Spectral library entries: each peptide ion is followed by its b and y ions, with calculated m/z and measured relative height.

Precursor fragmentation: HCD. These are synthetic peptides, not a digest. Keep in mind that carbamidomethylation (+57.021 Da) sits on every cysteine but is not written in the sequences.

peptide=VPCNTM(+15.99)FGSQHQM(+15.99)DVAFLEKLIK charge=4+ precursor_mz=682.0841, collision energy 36
147.1128	74	y1
197.1284	39	b2
260.1969	43	y2
372.2549	13	y6(2+)
373.2809	44	y3
445.7891	28	y7(2+)
471.2020	17	b4
481.3077	11	y8(2+)
501.3759	53	y4
572.2497	31	b5
630.4185	100	y5
702.2952	14	b12(2+)
719.2851	46	b6
743.5026	98	y6
794.4318	17	y13(2+)
833.3264	62	b14(2+)
882.8605	9	b15(2+)
890.5710	95	y7
918.3791	18	b16(2+)
930.4879	15	y16(2+)
961.6081	65	y8
1004.0220	11	y17(2+)

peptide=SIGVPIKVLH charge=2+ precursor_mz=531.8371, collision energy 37
156.0768	96	y1
201.1234	56	b2
258.1448	100	b3
269.1608	22	y2
353.7342	28	y6(2+)
357.2133	3	b4
368.2292	16	y3
496.3242	24	y4
609.4083	6	y5
706.4610	56	y6
794.5134	3	b8
862.5509	12	y8

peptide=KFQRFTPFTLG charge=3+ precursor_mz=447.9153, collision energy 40
189.1234	100	y2
276.1707	10	b2
280.6688	7	b4(2+)
354.2030	11	b5(2+)
404.2292	8	b3
404.7269	71	b6(2+)
437.2395	5	y4
453.2532	37	b7(2+)
469.7584	4	y8(2+)
526.7874	10	b8(2+)
534.2922	10	y5
560.3303	18	b4
577.3113	4	b9(2+)
707.3987	12	b5
808.4464	35	b6
905.4992	4	b7
938.5094	4	y8
1052.5676	8	b8

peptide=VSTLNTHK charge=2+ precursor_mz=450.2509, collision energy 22
147.1128	18	y1
187.1077	54	b2
288.1554	7	b3
357.2007	56	y6(2+)
400.7167	77	y7(2+)
499.2623	24	y4
612.3464	32	y5
713.3940	100	y6
753.3890	5	b7
800.4261	88	y7

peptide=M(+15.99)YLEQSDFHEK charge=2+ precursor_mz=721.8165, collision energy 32
147.1128	7	y1
276.1554	16	y2
311.1060	100	b2
413.2143	43	y3
424.1901	83	b3
445.7038	1	y7(2+)
510.2251	2	y8(2+)
553.2327	9	b4
560.2827	39	y4
566.7671	6	y9(2+)
584.2424	1	b9(2+)
648.2988	2	y10(2+)
675.3097	16	y5
681.2913	13	b5
762.3417	45	y6
883.3502	1	b7
890.4003	34	y7
1019.4429	77	y8
1030.4186	3	b8
1132.5270	71	y9
1167.4775	2	b9
1295.5902	12	y10

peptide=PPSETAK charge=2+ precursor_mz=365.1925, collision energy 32
147.1128	27	y1
195.1128	1	b2
218.1499	14	y2
282.1448	3	b3
316.6661	27	y6(2+)
319.1976	21	y3
411.1874	8	b4
448.2402	12	y4
512.2351	12	b5
535.2722	36	y5
583.2722	2	b6
632.3250	100	y6

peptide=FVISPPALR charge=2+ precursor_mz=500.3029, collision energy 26
175.1190	1	y1
247.1441	61	b2
277.1765	30	y5(2+)
320.6925	2	y6(2+)
360.2282	10	b3
377.2345	7	y7(2+)
426.7687	1	y8(2+)
447.2602	8	b4
456.2929	4	y4
553.3456	49	y5
640.3777	69	y6
753.4617	100	y7
852.5302	2	y8

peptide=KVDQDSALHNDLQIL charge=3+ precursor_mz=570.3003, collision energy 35
132.1019	82	y1
228.1707	5	b2
245.1860	23	y2
343.1976	7	b3
497.7513	8	b9(2+)
554.7727	9	b10(2+)
562.3090	4	y10(2+)
586.2831	6	b5
612.2862	100	b11(2+)
668.8282	33	b12(2+)
683.8517	6	y12(2+)
732.8575	25	b13(2+)
744.3522	4	b7
789.3995	5	b14(2+)
852.4574	18	y7
857.4363	10	b8
994.4952	4	b9

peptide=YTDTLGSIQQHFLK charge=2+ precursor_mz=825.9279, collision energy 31
147.1128	13	y1
260.1969	9	y2
265.1183	20	b2
380.1452	14	b3
407.2653	11	y3
481.1929	22	b4
529.2931	7	y9(2+)
544.3242	16	y4
585.8351	7	y10(2+)
594.2770	5	b5
636.3589	8	y11(2+)
672.3828	8	y5
693.8724	10	y12(2+)
744.3963	11	y13(2+)
800.4413	18	y6
913.5254	15	y7
1000.5574	21	y8
1057.5789	100	y9
1170.6630	28	y10
1271.7107	8	y11
1386.7375	13	y12
1391.6591	2	b12
1487.7853	1	y13
1504.7430	2	b13

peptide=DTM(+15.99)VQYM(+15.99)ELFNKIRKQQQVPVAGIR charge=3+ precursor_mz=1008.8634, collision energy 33
175.1190	56	y1
217.0819	19	b2
364.1173	100	b3
463.1857	21	b4
591.2443	15	b5
612.3828	40	y6
690.4152	25	y12(2+)
746.9572	22	y13(2+)
811.0046	22	y14(2+)
868.0261	37	y15(2+)
941.5603	76	y16(2+)
967.5684	28	y9
998.1024	72	y17(2+)
1062.6237	67	y18(2+)
1095.6270	21	y10
1136.1414	36	y19(2+)
1217.6730	39	y20(2+)
1281.7023	39	y21(2+)
1331.2365	20	y22(2+)

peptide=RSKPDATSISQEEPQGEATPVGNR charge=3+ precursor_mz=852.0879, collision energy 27
175.1190	3	y1
244.1404	2	b2
271.6559	4	y5(2+)
289.1619	3	y2
346.1833	11	y3
372.2354	7	b3
378.7036	1	b7(2+)
422.2196	3	y8(2+)
445.2518	2	y4
478.7616	4	b9(2+)
514.7596	2	y10(2+)
522.2776	5	b10(2+)
542.3045	57	y5
563.2860	84	y11(2+)
584.3151	9	b5
586.3069	10	b11(2+)
627.8073	3	y12(2+)
643.3522	18	y6
650.8282	25	b12(2+)
655.3522	4	b6
714.3893	24	y7
715.3495	56	b13(2+)
756.3999	5	b7
763.8759	5	b14(2+)
827.9052	7	b15(2+)
843.4319	14	y8
856.4159	5	y16(2+)
900.4534	44	y9
920.9372	8	b17(2+)
956.5160	14	b9
1006.9796	12	b19(2+)
1028.5120	11	y10
1043.5480	8	b10
1105.0402	2	b21(2+)
1125.5647	100	y11
1171.6066	7	b11
1190.5724	1	b23(2+)
1254.6073	15	y12
1300.6492	11	b12
1383.6499	9	y13
1429.6918	48	b13
1511.7085	2	y14
1598.7405	4	y15

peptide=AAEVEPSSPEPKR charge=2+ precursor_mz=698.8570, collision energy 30
143.0815	11	b2
175.1190	4	y1
272.1241	32	b3
371.1925	14	b4
400.2667	6	y3
449.2431	14	y8(2+)
500.2351	9	b5
513.7643	3	y9(2+)
563.2986	5	y10(2+)
626.3621	9	y5
627.8199	7	y11(2+)
713.3940	4	y6
800.4261	4	y7
897.4789	100	y8
1026.5215	26	y9
1125.5898	9	y10